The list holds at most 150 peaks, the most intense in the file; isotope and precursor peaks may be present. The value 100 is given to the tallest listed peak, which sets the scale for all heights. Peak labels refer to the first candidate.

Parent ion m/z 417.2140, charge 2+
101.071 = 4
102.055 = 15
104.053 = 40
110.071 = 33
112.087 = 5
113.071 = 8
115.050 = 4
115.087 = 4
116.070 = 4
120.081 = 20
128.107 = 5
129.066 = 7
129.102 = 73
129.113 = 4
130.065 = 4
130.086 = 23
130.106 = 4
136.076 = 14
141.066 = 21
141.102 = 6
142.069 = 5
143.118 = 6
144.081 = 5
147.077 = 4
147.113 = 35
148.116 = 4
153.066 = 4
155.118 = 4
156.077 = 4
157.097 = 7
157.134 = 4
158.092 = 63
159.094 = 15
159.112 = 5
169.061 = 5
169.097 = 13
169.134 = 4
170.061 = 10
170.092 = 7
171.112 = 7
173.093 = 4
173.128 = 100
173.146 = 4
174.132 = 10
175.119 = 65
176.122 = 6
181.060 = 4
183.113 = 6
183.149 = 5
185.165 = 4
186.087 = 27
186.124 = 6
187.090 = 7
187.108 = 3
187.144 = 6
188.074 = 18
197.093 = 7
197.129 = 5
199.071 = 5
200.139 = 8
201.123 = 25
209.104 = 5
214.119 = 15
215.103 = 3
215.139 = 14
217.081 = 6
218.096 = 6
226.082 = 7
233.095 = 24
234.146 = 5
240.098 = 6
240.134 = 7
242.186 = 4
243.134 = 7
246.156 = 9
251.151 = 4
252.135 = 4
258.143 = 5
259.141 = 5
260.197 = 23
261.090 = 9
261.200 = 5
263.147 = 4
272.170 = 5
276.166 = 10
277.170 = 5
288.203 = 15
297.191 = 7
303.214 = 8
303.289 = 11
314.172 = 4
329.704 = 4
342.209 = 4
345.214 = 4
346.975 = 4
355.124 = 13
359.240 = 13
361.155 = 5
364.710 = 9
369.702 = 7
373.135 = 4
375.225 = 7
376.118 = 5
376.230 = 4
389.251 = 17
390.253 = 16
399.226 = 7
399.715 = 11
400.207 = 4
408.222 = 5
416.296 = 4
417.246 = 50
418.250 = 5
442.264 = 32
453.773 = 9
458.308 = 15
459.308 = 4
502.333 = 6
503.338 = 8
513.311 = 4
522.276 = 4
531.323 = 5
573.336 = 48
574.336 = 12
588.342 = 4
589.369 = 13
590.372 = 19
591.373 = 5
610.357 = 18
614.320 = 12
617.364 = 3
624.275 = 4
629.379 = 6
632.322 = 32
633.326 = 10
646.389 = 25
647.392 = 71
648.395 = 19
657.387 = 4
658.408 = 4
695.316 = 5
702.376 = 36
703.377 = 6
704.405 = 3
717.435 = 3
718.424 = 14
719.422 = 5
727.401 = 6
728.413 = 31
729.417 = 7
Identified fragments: 175.119 y1 +R | 246.156 y2 +A | 359.240 y3 +I | 458.308 y4 +V | 573.336 y5 +D | 702.376 y6 +E | 261.090 b2 +ME | 376.118 b3 +D | 158.092 y1-17 | 342.209 y3-17 | 233.095 a2 | 399.226 DVIA internal | 102.055 immonium E | 104.053 immonium M | 112.087 immonium R-17 | 129.113 immonium R | 159.094 y1-17+i | 176.122 y1+i | 459.308 y4+i | 574.336 y5+i | 703.377 y6+i
Best candidate: MEDVIAR, probability 99%
Modified residues: none; Elemental formula: C34H60N10O12S; Precursor error: +2.6 ppm; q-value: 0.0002; Species: Homo sapiens; Measured neutral mass: 832.413 Da
Apparently also in the isolation window: NAGSLLTR, charge 2, m/z 416.24; its peaks: 186.087 b2 | 276.166 y2 | 389.251 y3 | 502.333 y4 | 589.369 y5 | 646.389 y6

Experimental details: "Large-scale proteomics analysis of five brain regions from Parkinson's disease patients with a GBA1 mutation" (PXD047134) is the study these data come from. The origin of the sample is Homo sapiens. Sample details: material: brain tissue; clinical group: idiopathic Parkinson's disease. The protease used was trypsin. Fragmentation was carried out by HCD, with Q Exactive HF as the instrument.